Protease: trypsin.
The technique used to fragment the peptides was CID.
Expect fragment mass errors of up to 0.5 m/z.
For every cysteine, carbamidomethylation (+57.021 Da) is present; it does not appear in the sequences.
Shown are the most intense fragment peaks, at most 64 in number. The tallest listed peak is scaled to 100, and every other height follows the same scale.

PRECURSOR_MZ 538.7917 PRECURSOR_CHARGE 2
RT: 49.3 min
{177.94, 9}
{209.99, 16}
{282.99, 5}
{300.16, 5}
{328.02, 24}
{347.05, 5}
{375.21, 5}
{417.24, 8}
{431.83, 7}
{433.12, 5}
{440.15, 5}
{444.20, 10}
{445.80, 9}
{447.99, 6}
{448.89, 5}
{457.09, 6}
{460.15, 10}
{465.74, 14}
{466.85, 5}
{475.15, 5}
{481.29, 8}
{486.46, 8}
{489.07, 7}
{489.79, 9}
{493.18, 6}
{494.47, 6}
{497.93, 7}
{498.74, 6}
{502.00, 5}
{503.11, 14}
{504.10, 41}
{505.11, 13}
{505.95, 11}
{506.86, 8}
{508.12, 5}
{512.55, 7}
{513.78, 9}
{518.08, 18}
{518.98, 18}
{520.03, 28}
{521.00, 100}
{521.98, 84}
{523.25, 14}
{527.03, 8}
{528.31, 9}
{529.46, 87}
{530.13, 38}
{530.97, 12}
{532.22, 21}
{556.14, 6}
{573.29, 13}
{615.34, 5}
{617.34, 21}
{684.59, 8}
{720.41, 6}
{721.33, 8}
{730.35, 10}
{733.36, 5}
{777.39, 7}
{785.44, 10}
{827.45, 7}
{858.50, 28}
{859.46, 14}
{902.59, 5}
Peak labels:
347.05 → b(3)
375.21 → y(3)
460.15 → b(4)
504.10 → y(4)
505.11 → y(4) iso1
529.46 → parent-H2O 2+
556.14 → b(5)-NH3
573.29 → b(5)
617.34 → y(5)
730.35 → y(6)
858.50 → y(7)
859.46 → y(7) iso1
Interpretation: AM[+15.9949]QLIESIR
Est. probability: 99%
Modified residues: oxidation on M2
Chemical formula: C45H81N13O15S
Calculated monoisotopic mass: 1075.5696 Da
Error: -0.7 ppm
Bonds covered: 5 of 8
Neutral mass: 1075.569 Da
Order not fixed by the main ion series: A1-M2, S7-R9